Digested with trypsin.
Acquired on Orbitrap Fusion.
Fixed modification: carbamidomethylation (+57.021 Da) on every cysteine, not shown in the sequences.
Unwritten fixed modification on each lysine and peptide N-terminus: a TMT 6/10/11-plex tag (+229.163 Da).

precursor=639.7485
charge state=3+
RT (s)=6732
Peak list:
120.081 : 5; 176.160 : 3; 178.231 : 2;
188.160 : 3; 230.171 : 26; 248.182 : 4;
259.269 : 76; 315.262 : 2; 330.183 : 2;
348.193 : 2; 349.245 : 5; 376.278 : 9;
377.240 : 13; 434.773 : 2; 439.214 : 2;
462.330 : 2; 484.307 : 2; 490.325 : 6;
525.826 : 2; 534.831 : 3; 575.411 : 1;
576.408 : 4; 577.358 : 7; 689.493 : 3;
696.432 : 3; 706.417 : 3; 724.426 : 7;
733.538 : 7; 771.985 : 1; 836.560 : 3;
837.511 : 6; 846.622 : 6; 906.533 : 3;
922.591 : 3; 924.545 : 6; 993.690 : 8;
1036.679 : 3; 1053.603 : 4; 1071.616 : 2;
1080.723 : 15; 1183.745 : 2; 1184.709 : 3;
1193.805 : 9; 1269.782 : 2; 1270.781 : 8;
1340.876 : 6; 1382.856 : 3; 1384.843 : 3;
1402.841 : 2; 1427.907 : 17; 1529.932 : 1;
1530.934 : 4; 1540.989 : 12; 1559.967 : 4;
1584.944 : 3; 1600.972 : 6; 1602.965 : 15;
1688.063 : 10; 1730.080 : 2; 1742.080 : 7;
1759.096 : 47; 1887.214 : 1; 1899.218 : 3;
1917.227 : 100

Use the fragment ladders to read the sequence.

Precursor neutral mass is 1916.224 Da (m/z 639.7485, charge state 3+).

Beginning at water plus a proton (19.018), read the y ions from the C-terminus:
y1 376.278: +357.260 = K(+229.16)
y2 733.538: +357.260 = K(+229.16)
y3 846.622: +113.084 = L/I
y4 993.690: +147.068 = F
y5 1080.723: +87.033 = S
y6 1193.805: +113.082 = L/I
y7 1340.876: +147.071 = F
y8 1427.907: +87.031 = S
y9 1540.989: +113.082 = L/I
From the last y ion up to MH+: 376.24 = F with the terminal +229.16

From the N-terminus, the b series, with one proton (1.007) as its origin:
b1 377.240: +376.233 = F with the terminal +229.16
b2 490.325: +113.085 = L/I
b3 577.358: +87.033 = S
b4 724.426: +147.068 = F
b5 837.511: +113.085 = L/I
b6 924.545: +87.034 = S
b7 1071.616: +147.071 = F
Remainder from the last b ion to MH+ minus water: 827.60 = a gap, left open

The matching sequence is FISFLSFLKK, which has a calculated mass of 1916.211 Da. Note that the steps do not separate L from I.

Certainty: 90%
Peak annotations:
- 376.28: y1 +K
- 733.54: y2 +K
- 846.62: y3 +L
- 993.69: y4 +F
- 1080.72: y5 +S
- 1193.81: y6 +L
- 1340.88: y7 +F
- 1427.91: y8 +S
- 1540.99: y9 +I
- 377.24: b1 +F
- 490.33: b2 +I
- 577.36: b3 +S
- 724.43: b4 +F
- 837.51: b5 +L
- 924.55: b6 +S
- 1071.62: b7 +F
- 706.42: b4-H2O
- 906.53: b6-H2O
- 1053.60: b7-H2O
- 349.25: a1
- 462.33: a2
- 696.43: a4
- 1917.23: p
- 330.18: internal-ISF-H2O
- 348.19: internal-ISF
- 120.08: imm. F
- 230.17: whole tag